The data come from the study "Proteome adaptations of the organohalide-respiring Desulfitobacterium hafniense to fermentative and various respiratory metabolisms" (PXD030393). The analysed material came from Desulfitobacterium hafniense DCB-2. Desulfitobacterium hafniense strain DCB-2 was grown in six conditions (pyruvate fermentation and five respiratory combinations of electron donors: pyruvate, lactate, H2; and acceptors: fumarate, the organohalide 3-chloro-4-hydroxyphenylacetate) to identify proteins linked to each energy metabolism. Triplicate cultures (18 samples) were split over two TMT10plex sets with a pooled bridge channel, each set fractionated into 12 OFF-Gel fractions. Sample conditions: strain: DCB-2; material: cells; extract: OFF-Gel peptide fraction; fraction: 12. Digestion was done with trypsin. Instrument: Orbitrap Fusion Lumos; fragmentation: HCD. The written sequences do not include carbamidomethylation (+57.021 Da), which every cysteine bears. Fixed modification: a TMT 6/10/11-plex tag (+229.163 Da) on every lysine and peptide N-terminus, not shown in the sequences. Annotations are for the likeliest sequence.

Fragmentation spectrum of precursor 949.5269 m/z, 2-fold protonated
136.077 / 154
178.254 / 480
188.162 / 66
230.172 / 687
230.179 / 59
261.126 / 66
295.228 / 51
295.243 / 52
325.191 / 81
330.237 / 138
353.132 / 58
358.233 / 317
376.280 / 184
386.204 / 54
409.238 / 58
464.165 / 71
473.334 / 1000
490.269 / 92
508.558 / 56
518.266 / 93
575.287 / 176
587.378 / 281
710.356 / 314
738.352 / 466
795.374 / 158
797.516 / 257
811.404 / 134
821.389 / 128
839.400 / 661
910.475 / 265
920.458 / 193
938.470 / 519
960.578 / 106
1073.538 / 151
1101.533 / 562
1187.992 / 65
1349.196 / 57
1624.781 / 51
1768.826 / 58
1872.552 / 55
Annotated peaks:
| m/z | ion |
|---|---|
| 376.280 | y1 |
| 473.334 | y2 |
| 587.378 | y3 |
| 797.516 | y5 |
| 960.578 | y6 |
| 358.233 | b1 |
| 518.266 | b2 |
| 575.287 | b3 |
| 738.352 | b4 |
| 839.400 | b5 |
| 938.470 | b6 |
| 1101.533 | b7 |
| 821.389 | b5-H2O |
| 920.458 | b6-H2O |
| 330.237 | a1 |
| 490.269 | a2 |
| 710.356 | a4 |
| 811.404 | a5 |
| 910.475 | a6 |
| 1073.538 | a7 |
| 261.126 | int. YP |
| 325.191 | int. PIN |
| 136.077 | imm(Y) |
| 230.172 | intact tag |
Peptide call: QCGYTVYPINPK, probability 0.99
Chemical formula: C81[13C]8H138N18[15N]2O23S | Precursor mass error: +11.5 ppm | Explained intensity: 83% | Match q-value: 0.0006 | Species: Desulfitobacterium hafniense | Precursor neutral mass: 1897.039 Da